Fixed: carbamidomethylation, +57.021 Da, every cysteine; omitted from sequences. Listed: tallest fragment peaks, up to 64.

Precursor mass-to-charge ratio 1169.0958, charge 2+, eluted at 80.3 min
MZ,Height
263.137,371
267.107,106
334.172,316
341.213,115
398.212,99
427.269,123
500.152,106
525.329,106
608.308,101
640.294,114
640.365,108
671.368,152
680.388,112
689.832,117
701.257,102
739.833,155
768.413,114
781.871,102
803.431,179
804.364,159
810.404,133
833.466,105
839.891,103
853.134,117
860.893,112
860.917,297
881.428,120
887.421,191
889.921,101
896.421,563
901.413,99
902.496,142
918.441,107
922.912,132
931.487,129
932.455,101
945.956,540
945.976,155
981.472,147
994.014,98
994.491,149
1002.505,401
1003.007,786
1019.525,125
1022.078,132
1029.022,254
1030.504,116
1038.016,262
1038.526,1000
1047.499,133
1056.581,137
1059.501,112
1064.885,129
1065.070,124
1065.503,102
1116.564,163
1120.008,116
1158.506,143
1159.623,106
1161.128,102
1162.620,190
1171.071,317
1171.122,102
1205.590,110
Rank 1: ESQELAQHAAEIGADGIAVIAPF (confidence 0.65)
Neutral mass: 2336.177 Da
Peaks accounted for: 263.137 = y2, 334.172 = y3, 902.496 = y9, 1065.503 = b10, 804.364 = b16^2+, 860.917 = b17^2+, 896.421 = b18^2+, 945.956 = b19^2+, 1002.505 = b20^2+, 1038.016 = b21^2+, 640.294 = b6-18, 1047.499 = b10-18, 887.421 = b18-18^2+, 1029.022 = b21-18^2+, 341.213 = int GIAV, 1003.007 = b20^2+ M+1

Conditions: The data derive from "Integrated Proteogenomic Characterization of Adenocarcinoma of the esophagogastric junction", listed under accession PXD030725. Sampled organism(s): Homo sapiens. Tissue ground under liquid nitrogen, lysed, TCA precipitated, trypsin digested; phosphopeptides enriched by IMAC; nanoElute reversed-phase gradient, timsTOF Pro in PASEF mode. Sample details: material: esophagogastric junction tissue. Proteolysis: trypsin.